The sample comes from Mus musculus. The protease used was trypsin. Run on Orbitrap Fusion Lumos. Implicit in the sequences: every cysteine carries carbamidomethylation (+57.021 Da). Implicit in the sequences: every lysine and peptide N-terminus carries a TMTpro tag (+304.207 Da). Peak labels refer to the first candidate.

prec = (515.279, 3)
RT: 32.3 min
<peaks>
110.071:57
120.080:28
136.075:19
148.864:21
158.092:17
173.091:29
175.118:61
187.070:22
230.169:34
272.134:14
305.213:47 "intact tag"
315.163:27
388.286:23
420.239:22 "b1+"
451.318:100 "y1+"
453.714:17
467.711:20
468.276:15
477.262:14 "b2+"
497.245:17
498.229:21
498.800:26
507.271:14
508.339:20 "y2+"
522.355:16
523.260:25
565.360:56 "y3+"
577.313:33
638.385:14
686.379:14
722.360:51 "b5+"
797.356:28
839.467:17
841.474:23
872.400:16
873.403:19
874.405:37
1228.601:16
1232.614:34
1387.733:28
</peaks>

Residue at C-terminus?
K (lysine).

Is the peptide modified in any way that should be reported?
No reportable modification.

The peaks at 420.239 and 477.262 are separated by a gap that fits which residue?
The distance between the peaks is 57.023, which fits the residue mass of glycine (G), 57.021.

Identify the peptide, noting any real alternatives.
DGTSGAGEGGK, 0.99